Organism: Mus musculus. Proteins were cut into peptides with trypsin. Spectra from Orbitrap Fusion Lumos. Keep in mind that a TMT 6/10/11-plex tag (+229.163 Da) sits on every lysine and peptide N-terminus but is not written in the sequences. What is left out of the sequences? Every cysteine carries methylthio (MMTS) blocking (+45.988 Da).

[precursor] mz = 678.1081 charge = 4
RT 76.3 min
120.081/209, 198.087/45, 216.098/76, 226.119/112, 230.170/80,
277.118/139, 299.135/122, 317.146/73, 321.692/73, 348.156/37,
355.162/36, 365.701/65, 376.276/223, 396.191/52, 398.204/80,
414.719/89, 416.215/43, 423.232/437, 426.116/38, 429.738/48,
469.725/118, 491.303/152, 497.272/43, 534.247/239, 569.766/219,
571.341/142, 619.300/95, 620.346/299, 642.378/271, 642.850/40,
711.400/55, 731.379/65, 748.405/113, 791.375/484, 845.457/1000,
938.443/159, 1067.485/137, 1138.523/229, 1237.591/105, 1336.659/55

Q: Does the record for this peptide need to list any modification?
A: None to report.

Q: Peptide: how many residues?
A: Number of residues: 20.

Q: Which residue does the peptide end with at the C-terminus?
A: K = lysine.

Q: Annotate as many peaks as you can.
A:
376.276 y1 +K
491.303 y2 +D
620.346 y3 +E
748.405 y4 +Q
845.457 y5 +P
423.232 y5(2+)
571.341 b3 +INN
642.378 b4 +A
791.375 b5 +C
938.443 b6 +F
1067.485 b7 +E
1138.523 b8 +A
1237.591 b9 +V
1336.659 b10 +V
731.379 y4-NH3
365.701 y4-H2O(2+)
414.719 y5-NH3(2+)
198.087 int. TN-H2O
216.098 int. TN
226.119 int. PQ
277.118 int. FE
299.135 int. TNT-H2O
317.146 int. TNT
348.156 int. FEA
355.162 int. PQE
416.215 int. VTNT
426.116 int. CFE
120.081 immonium F
230.170 cleaved tag

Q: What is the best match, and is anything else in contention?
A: {"INNACFEAVVVTNTIPQEDK": 0.99}

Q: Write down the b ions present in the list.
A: b3, b4, b5, b6, b7, b8, b9 and b10.